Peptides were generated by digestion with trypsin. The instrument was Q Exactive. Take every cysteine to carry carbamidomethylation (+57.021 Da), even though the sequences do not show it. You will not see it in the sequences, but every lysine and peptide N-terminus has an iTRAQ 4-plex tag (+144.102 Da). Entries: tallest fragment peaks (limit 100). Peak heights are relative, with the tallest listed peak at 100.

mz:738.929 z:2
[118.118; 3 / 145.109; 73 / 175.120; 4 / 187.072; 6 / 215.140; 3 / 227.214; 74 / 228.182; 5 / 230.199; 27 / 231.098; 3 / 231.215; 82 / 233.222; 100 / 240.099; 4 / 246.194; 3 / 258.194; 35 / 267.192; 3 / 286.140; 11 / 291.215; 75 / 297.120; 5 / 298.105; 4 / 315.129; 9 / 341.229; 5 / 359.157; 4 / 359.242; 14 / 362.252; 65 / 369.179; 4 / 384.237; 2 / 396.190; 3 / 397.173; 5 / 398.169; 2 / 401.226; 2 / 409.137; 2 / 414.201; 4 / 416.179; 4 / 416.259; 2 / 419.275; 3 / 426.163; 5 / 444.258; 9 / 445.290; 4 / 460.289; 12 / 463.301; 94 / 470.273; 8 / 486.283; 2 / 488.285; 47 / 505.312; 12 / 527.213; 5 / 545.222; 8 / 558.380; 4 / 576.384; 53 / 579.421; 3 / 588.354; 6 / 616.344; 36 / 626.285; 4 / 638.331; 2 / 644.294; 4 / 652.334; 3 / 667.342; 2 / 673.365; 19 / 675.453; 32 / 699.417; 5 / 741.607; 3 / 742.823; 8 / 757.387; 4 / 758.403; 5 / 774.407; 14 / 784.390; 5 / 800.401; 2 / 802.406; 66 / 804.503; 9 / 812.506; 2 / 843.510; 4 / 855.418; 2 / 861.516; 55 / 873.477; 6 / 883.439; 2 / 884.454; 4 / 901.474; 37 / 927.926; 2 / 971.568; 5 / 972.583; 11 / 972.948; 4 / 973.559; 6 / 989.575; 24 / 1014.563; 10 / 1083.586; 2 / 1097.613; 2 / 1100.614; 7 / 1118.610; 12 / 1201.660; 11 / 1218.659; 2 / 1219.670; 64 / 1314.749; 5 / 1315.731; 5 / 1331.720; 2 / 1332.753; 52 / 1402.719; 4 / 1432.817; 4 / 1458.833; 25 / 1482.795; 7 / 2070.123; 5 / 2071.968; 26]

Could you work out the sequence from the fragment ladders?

Precursor neutral mass is 1475.843 Da (m/z 738.929, charge state 2+).

y series | from C-terminus | start H2O + H+ (19.018):
y1 291.215: +272.197 = K(+144.10)
y2 362.252: +71.037 = A
y3 463.301: +101.049 = T
y4 576.384: +113.083 = L/I
y5 675.453: +99.069 = V
y6 804.503: +129.050 = E
y7 861.516: +57.013 = G
y8 989.575: +128.059 = Q
y9 1118.610: +129.035 = E
y10 1219.670: +101.060 = T
Gap from the last y ion to MH+: 257.18 = L/I with the terminal +144.10

Series: b; read from: N-terminus; start: a proton (1.007):
b1 258.194: +257.187 = L/I with the terminal +144.10
b2 359.242: +101.048 = T
b3 488.285: +129.043 = E
b4 616.344: +128.059 = Q
b5 673.365: +57.021 = G
b6 802.406: +129.041 = E
b7 901.474: +99.068 = V
b8 1014.563: +113.089 = L/I
MH+ - H2O - last b ion: 444.28 = a gap, not read here

Spectrum assigned to ITEQGEVITAK (calc. 1475.844 Da). The mass differences alone cannot distinguish L from I.

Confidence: 0.99
Fragment assignments: 291.22 -> y1 | 362.25 -> y2 | 463.30 -> y3 | 576.38 -> y4 | 675.45 -> y5 | 804.50 -> y6 | 861.52 -> y7 | 989.58 -> y8 | 1118.61 -> y9 | 1219.67 -> y10 | 258.19 -> b1 | 359.24 -> b2 | 488.29 -> b3 | 616.34 -> b4 | 673.37 -> b5 | 802.41 -> b6 | 901.47 -> b7 | 1014.56 -> b8 | 445.29 -> y3-H2O | 843.51 -> y7-H2O | 971.57 -> y8-H2O | 486.28 -> y8-H2O^2 | 1100.61 -> y9-H2O | 1201.66 -> y10-H2O | 341.23 -> b2-H2O | 470.27 -> b3-H2O | 784.39 -> b6-H2O | 884.45 -> b7-NH3 | 230.20 -> a1 | 460.29 -> a3 | 873.48 -> a7 | 187.07 -> internal GE | 215.14 -> internal IT | 231.10 -> internal TE | 286.14 -> internal GEV | 297.12 -> internal EQG-H2O | 315.13 -> internal EQG | 359.16 -> internal TEQ | 414.20 -> internal QGEV | 416.18 -> internal TEQG | 145.11 -> intact tag